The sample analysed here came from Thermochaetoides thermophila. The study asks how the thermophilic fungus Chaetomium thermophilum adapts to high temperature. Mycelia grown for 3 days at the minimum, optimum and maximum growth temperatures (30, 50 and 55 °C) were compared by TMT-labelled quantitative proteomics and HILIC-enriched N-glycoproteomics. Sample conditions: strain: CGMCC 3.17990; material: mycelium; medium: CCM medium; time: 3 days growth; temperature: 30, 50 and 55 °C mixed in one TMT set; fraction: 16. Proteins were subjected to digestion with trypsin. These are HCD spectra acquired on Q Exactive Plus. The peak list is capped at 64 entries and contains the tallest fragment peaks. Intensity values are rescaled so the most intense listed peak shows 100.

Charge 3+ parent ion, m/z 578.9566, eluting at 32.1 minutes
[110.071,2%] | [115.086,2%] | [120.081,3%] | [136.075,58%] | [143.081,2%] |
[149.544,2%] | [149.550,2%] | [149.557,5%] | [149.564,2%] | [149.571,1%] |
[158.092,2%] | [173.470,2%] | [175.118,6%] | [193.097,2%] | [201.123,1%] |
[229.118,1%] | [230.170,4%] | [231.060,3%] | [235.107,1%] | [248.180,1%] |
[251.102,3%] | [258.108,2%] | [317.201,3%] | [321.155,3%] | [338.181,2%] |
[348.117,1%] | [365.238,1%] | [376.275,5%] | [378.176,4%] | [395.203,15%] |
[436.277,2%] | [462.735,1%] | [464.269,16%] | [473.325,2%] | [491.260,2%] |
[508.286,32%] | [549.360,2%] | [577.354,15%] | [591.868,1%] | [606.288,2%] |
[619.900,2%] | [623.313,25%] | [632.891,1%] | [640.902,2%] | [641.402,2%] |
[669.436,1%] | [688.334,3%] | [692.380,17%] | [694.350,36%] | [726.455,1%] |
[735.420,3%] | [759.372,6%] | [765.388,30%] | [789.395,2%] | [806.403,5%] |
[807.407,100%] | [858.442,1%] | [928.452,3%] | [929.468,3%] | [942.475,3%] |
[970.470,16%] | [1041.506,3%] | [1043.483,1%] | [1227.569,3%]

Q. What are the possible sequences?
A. [+229.1629]-SFLDDYAADLGYR
Probability: 0.99

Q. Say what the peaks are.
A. 807.407 b5; 136.075 imm(Y); 694.350 y6; 508.286 y4; 765.388 y7; 623.313 y5; 692.380 b4; 464.269 b2; 970.470 b6; 577.354 b3; 395.203 y3; 175.118 y1; 230.170 whole tag; 378.176 y3-NH3; 942.475 a6; 928.452 y8; 1041.506 b7; 231.060 int DD; 317.201 b1; 321.155 y2-NH3; 120.081 imm(F); 1227.569 b9; 258.108 int AAD; 789.395 b5-H2O; 491.260 y4-NH3; 436.277 a2; 115.086 int AA-CO; 158.092 y1-NH3; 143.081 int AA; 338.181 y2; 549.360 a3; 606.288 y5-NH3; 229.118 int LD; 1043.483 y9; 201.123 int LD-CO; 235.107 int YA

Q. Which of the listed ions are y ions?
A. y1, y2, y3, y4, y5, y6, y7, y8 and y9.

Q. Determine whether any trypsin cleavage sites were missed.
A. The peptide contains none.

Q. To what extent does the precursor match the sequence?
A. By calculation the m/z is 578.9561, which means an error of +0.9 ppm.

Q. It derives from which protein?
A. Ubiquitin-like modifier-activating enzyme ATG7 (CTHT_0052280, G0SDM2, Chaetomium thermophilum), residues 202 to 214.